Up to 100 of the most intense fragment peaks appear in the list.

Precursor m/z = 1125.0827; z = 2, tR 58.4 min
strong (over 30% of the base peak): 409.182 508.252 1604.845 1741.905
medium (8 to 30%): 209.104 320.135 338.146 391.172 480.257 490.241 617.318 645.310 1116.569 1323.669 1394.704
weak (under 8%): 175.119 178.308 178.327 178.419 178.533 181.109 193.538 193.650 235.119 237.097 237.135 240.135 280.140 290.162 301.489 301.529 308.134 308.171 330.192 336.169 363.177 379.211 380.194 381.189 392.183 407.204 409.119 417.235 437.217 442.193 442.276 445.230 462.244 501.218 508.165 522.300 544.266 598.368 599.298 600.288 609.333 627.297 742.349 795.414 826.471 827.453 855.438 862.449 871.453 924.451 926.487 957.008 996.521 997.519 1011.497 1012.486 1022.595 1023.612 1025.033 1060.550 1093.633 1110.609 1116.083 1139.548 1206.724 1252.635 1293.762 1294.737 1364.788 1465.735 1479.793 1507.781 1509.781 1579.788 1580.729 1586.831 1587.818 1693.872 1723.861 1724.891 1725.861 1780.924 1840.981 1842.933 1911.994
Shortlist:
#1 EAHAVHPIAALQSEWSLFSR | 99%
Modifications: none; Precursor mass error: +5.3 ppm; Cleavages seen: 17 of 19; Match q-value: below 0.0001; Protein's organism: Streptomyces peucetius
Matched peaks: 175.119 (y(1)+), 181.109 (int. AH-CO), 209.104 (int. AH), 235.119 (int. HP), 237.135 (int. VH), 280.140 (int. AHA), 308.171 (int. HAV), 320.135 (b(3)-H2O+), 338.146 (b(3)+), 379.211 (int. AHAV), 381.189 (a(4)+), 391.172 (b(4)-H2O+), 409.182 (b(4)+), 445.230 (int. HAVH), 480.257 (a(5)+), 490.241 (b(5)-H2O+), 508.252 (b(5)+), 522.300 (y(4)+), 609.333 (y(5)+), 617.318 (a(6)+), 627.297 (b(6)-H2O+), 645.310 (b(6)+), 742.349 (b(7)+), 795.414 (y(6)+), 827.453 (a(8)+), 855.438 (b(8)+), 862.449 (y(15)-H2O++), 871.453 (y(15)++), 924.451 (y(7)+), 926.487 (b(9)+), 997.519 (b(10)+), 1011.497 (y(8)+), 1025.033 (y(18)++), 1060.550 (y(19)++), 1110.609 (b(11)+), 1116.083 (precursor-H2O++), 1116.569 (precursor-NH3++), 1139.548 (y(9)+), 1252.635 (y(10)+), 1323.669 (y(11)+), 1394.704 (y(12)+), 1507.781 (y(13)+), 1586.831 (y(14)-H2O+), 1587.818 (y(14)-NH3+), 1604.845 (y(14)+), 1723.861 (y(15)-H2O+), 1724.891 (y(15)-NH3+), 1741.905 (y(15)+), 1840.981 (y(16)+), 1911.994 (y(17)+)

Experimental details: Species: Streptomyces peucetius subsp. caesius. Protease for the digest: trypsin. Run on Q Exactive HF, fragmented with HCD.